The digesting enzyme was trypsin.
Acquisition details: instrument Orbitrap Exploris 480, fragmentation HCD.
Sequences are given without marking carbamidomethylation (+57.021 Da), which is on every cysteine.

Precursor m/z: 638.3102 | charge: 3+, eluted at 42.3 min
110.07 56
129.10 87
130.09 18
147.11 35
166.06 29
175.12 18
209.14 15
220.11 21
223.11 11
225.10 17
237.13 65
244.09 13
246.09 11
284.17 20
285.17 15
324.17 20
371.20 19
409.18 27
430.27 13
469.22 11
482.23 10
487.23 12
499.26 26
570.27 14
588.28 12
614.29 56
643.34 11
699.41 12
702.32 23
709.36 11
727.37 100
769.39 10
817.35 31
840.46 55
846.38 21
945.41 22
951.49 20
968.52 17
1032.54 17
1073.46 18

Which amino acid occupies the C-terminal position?
Lysine (K)

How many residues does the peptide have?
Residue count: 16.

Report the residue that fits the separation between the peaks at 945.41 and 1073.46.
The spacing comes out at 128.05. That corresponds to glutamine (Q), residue mass 128.06.

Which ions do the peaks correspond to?
y1+ +K (147.11), y2+ +H (284.17), y3+ +S (371.20), y4+ +Q (499.26), y5+ +D (614.29), y6+ +L (727.37), y7+ +I (840.46), y8+ +Q (968.52), b2+ +VH (237.13), b3+ +S (324.17), b4+ +Y (487.23), b5+ +T (588.28), b6+ +N (702.32), b7+ +D (817.35), b7++ (409.18), b8+ +Q (945.41), b9+ +Q (1073.46), y1-H2O+ (129.10), y1-NH3+ (130.09), y4-NH3+ (482.23), y6-H2O+ (709.36), y8-NH3+ (951.49), b4-H2O+ (469.22), b5-H2O+ (570.27), a2+ (209.14), int HS (225.10), int DQ (244.09), immonium H (110.07)

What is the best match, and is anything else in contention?
  VHSYTNDQQILDQSHK, high

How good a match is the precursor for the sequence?
The theoretical m/z is 638.3098, which gives an error of +0.7 ppm.